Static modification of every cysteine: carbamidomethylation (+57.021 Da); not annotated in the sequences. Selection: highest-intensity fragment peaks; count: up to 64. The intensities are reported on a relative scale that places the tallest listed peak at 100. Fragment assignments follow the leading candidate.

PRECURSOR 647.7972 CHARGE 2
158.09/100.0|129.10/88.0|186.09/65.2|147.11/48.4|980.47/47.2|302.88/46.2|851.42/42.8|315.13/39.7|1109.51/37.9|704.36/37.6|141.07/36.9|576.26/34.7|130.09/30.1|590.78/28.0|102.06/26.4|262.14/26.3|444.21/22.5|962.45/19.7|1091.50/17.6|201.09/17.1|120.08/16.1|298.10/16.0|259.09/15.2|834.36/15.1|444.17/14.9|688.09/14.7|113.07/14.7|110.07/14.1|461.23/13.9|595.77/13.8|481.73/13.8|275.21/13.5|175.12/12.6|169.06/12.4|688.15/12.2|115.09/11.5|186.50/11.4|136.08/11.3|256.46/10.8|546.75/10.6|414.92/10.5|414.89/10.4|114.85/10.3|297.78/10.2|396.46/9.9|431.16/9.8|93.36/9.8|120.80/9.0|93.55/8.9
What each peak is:
147.11,y1
262.14,y2
461.23,y4
576.26,y5
704.36,y6
851.42,y7
980.47,y8
1109.51,y9
590.78,y10(2+)
186.09,b2
315.13,b3
444.17,b4
834.36,b7
129.10,y1-18
130.09,y1-17
444.21,y4-17
962.45,y8-18
481.73,y8-18(2+)
1091.50,y9-18
546.75,y9-17(2+)
169.06,b2-17
298.10,b3-17
158.09,a2
201.09,int(AE)
259.09,int(EQ(deam))
102.06,Imm-E
120.08,Imm-F
Assignment: NAEQ(deam)FKDQADK
Certainty: 99%
PTMs: deamidation on Q4 | Calculated monoisotopic mass: 1293.5837 Da | Matched intensity: 73% | Source protein: Myosin-9 (Myh9, Q8VDD5) | Protein's organism: Mus musculus | Measured neutral mass: 1293.580 Da

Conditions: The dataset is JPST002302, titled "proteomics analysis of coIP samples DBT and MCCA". The material is from Mus musculus. The digestion used trypsin. These are HCD spectra acquired on Q Exactive.